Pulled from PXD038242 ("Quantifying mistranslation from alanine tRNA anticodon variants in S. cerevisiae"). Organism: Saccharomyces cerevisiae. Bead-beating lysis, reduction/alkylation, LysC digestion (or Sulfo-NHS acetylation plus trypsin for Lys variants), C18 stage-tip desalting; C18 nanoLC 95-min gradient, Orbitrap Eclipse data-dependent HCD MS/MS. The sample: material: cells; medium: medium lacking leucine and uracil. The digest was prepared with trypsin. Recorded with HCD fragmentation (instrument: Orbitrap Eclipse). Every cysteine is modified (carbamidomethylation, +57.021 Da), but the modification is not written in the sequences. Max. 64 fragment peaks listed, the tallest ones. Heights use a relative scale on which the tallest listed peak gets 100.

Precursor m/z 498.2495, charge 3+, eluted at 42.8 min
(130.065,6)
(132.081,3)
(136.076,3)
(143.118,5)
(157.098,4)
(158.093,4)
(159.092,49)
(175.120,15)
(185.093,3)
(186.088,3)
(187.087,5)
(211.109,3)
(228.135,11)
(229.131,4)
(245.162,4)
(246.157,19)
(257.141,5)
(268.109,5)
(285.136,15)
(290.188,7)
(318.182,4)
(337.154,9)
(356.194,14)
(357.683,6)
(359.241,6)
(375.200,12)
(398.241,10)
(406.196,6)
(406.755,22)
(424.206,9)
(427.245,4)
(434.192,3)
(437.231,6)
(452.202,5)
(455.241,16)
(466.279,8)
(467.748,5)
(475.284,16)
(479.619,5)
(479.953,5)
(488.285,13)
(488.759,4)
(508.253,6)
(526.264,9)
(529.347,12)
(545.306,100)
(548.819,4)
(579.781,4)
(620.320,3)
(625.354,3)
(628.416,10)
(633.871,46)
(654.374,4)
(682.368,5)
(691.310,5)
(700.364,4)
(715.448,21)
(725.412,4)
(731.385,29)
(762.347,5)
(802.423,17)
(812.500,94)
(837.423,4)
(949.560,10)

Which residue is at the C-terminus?
R, arginine.

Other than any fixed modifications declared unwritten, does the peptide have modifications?
Yes, this peptide carries acetylation on K3 and oxidation on M6.

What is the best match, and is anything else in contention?
ANK(+42.01)STM(+15.99)AWGLEAR [firm, 98%]

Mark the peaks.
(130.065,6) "none"
(132.081,3) "none"
(136.076,3) "none"
(143.118,5) "immonium K(ac)"
(157.098,4) "none"
(158.093,4) "a2"
(159.092,49) "immonium W"
(175.120,15) "y1"
(185.093,3) "none"
(186.088,3) "b2"
(187.087,5) "none"
(211.109,3) "none"
(228.135,11) "none"
(229.131,4) "y2-17"
(245.162,4) "none"
(246.157,19) "y2"
(257.141,5) "none"
(268.109,5) "none"
(285.136,15) "none"
(290.188,7) "none"
(318.182,4) "none"
(337.154,9) "b6-18^2"
(356.194,14) "b3"
(357.683,6) "y6-17^2"
(359.241,6) "none"
(375.200,12) "y3"
(398.241,10) "none"
(406.196,6) "none"
(406.755,22) "none"
(424.206,9) "none"
(427.245,4) "none"
(434.192,3) "none"
(437.231,6) "none"
(452.202,5) "none"
(455.241,16) "none"
(466.279,8) "none"
(467.748,5) "none"
(475.284,16) "none"
(479.619,5) "none"
(479.953,5) "none"
(488.285,13) "y4"
(488.759,4) "none"
(508.253,6) "none"
(526.264,9) "b5-18"
(529.347,12) "none"
(545.306,100) "y5"
(548.819,4) "none"
(579.781,4) "none"
(620.320,3) "none"
(625.354,3) "none"
(628.416,10) "none"
(633.871,46) "none"
(654.374,4) "none"
(682.368,5) "none"
(691.310,5) "b6"
(700.364,4) "none"
(715.448,21) "none"
(725.412,4) "none"
(731.385,29) "y6"
(762.347,5) "b7"
(802.423,17) "y7"
(812.500,94) "none"
(837.423,4) "none"
(949.560,10) "none"